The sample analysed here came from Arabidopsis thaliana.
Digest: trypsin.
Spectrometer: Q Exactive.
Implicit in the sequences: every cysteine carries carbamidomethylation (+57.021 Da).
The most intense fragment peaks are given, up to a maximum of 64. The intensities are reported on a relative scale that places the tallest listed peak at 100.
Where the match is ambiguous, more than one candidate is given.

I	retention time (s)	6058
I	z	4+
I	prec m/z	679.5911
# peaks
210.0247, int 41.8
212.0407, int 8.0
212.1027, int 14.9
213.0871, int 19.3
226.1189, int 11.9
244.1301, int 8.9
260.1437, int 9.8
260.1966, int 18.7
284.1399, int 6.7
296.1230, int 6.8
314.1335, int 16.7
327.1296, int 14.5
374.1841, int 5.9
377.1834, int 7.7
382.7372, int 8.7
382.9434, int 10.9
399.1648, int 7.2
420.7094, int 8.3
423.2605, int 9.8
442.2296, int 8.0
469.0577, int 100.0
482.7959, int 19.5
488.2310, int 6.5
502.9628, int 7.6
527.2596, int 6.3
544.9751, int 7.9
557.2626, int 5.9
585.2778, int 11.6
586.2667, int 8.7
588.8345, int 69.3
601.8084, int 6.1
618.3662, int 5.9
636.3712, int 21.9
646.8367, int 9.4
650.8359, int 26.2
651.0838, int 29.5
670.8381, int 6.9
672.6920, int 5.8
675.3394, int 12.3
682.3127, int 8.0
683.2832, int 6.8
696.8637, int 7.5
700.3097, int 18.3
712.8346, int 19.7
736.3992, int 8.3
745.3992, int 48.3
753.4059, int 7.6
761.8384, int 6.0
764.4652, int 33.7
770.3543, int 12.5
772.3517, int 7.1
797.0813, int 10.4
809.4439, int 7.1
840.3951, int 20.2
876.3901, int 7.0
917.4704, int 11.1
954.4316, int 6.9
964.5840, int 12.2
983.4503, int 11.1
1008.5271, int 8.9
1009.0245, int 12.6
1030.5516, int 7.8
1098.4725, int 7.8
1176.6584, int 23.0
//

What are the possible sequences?
* DPNMKNPWDKPTDPDSIKNVYLK, probability 99%

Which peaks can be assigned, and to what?
588.8345 y10(2+)
745.3992 y13(2+)
764.4652 y6
651.0838 y22(4+) iso1
650.8359 y22(4+)
1176.6584 y10
636.3712 y5
712.8346 b12(2+)
482.7959 y8(2+)
213.0871 b2
260.1966 y2
700.3097 b6
314.1335 internal-PTD
212.1027 internal-PN
327.1296 b3
1009.0245 y17(2+) iso1
770.3543 b13(2+)
675.3394 precursor-NH3(4+)
964.5840 y8
585.2778 internal-PNMKN
983.4503 b8
797.0813 y20(3+)
260.1437 internal-MK
423.2605 y3
1008.5271 y17(2+)
244.1301 internal-DK
382.7372 y6(2+)
586.2667 b5
736.3992 y13-H2O(2+)
442.2296 internal-DKPT
1098.4725 b9
377.1834 internal-NVY
753.4059 y19(3+)
399.1648 internal-PWD
809.4439 y14(2+)
876.3901 b15(2+)
296.1230 internal-PTD-H2O
683.2832 b6-NH3
284.1399 internal-PW
488.2310 internal-NMKN
527.2596 internal-PWDK
761.8384 b13-NH3(2+)
374.1841 internal-NMK
672.6920 y17(3+)